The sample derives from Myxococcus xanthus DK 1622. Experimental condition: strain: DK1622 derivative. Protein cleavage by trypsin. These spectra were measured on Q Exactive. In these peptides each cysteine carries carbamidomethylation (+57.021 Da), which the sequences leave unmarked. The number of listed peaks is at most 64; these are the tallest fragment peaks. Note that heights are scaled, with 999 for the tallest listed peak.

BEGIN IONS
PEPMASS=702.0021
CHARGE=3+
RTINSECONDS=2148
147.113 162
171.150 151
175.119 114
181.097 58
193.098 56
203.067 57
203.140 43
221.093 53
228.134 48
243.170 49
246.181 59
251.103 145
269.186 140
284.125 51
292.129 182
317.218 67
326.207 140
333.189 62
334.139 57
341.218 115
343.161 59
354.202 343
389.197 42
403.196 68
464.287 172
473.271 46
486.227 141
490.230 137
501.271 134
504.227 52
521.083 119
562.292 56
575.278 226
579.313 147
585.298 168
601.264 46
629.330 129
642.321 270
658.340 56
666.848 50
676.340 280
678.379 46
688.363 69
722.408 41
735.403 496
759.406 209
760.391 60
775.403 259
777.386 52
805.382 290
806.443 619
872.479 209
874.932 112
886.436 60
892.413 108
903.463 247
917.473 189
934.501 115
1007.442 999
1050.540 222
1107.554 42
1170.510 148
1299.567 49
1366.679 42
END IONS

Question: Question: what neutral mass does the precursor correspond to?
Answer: Applying (m/z − 1.00728) × 3 yields 2102.984 Da.

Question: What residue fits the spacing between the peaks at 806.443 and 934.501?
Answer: The gap is 128.058, which matches glutamine (Q), residue mass 128.059.

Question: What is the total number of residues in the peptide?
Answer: Residue count: 19.

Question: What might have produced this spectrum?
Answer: AREEVGYSDYQAGVDFAVK
Match confidence: secure, 99%

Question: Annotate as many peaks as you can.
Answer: y1 = 147.11, y2 = 246.18, y3 = 317.22, y4 = 464.29, y5 = 579.31, y6 = 678.38, y7 = 735.40, y8 = 806.44, y9 = 934.50, b4 = 486.23, b5 = 585.30, b6 = 642.32, b7 = 805.38, b7 2+ = 403.20, b8 = 892.41, b9 = 1007.44, b9 2+ = 504.23, b10 = 1170.51, y5-NH3 = 562.29, y9-NH3 = 917.47, a7 = 777.39, int(GY-CO) = 193.10, int(SD) = 203.07, int(GY) = 221.09, int(AGV) = 228.13, int(YS) = 251.10, int(YQ) = 292.13, int(DFA) = 334.14, int(AGVD) = 343.16

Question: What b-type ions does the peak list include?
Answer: b4, b5, b6, b7, b8, b9 and b10.

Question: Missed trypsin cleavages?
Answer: No cut occurred after R2, so the count is 1.